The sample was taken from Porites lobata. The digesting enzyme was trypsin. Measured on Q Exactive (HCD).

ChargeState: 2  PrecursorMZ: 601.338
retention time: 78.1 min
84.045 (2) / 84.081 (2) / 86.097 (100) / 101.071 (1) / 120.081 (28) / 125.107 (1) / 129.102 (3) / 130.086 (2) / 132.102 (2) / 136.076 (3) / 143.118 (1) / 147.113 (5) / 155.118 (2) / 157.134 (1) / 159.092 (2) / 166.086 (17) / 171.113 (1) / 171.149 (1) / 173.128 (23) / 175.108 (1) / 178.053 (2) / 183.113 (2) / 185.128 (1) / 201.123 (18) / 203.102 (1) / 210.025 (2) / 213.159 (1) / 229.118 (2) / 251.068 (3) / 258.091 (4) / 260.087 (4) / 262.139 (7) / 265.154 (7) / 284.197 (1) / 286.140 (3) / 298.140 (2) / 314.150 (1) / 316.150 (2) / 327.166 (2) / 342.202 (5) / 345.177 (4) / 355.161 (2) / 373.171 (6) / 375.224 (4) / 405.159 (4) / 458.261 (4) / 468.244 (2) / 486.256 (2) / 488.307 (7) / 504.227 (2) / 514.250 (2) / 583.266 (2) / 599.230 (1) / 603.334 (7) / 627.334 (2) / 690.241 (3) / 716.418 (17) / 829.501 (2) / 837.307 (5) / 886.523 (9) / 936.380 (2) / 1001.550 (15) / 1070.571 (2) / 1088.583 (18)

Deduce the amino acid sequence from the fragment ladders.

Precursor m/z 601.338, charge 2+, neutral mass 1200.661 Da.

Series: y; read from: C-terminus; start: water plus a proton (19.018):
y1 147.113: +128.095 = K
y2 262.139: +115.026 = D
y3 375.224: +113.085 = L/I
y4 488.307: +113.083 = L/I
y5 603.334: +115.027 = D
y6 716.418: +113.084 = L/I
y7 829.501: +113.083 = L/I
y8 886.523: +57.022 = G
y9 1001.550: +115.027 = D
y10 1088.583: +87.033 = S
What remains between the final y ion and the whole peptide (MH+)? 113.09 = L/I

The b ladder begins at 1.007 (a proton) and is read from the N-terminus:
b2 201.123: +200.116 = perhaps L/I + S, or T + V (order unknown)
b3 316.150: +115.027 = D
b4 373.171: +57.021 = G
b5 486.256: +113.085 = L/I

The sequence assigned to this spectrum is ISDGILDLLDK, and its computed mass is 1200.660 Da. The ladders do not distinguish L from I.

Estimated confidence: 0.99
Peak labels:
84.081	imm K-NH3
86.097	imm L/I
129.102	y1-H2O
130.086	y1-NH3
143.118	GI-CO internal
147.113	y1
171.113	GI internal
173.128	a2
183.113	b2-H2O
201.123	b2
229.118	LD internal
260.087	SDG internal
262.139	y2
284.197	GIL internal
286.140	DGI internal
298.140	b3-H2O
316.150	b3
342.202	ILD internal
345.177	a4
355.161	b4-H2O
373.171	b4
375.224	y3
458.261	a5
468.244	b5-H2O
486.256	b5
488.307	y4
603.334	y5
716.418	y6
829.501	y7
886.523	y8
1001.550	y9
1070.571	y10-H2O
1088.583	y10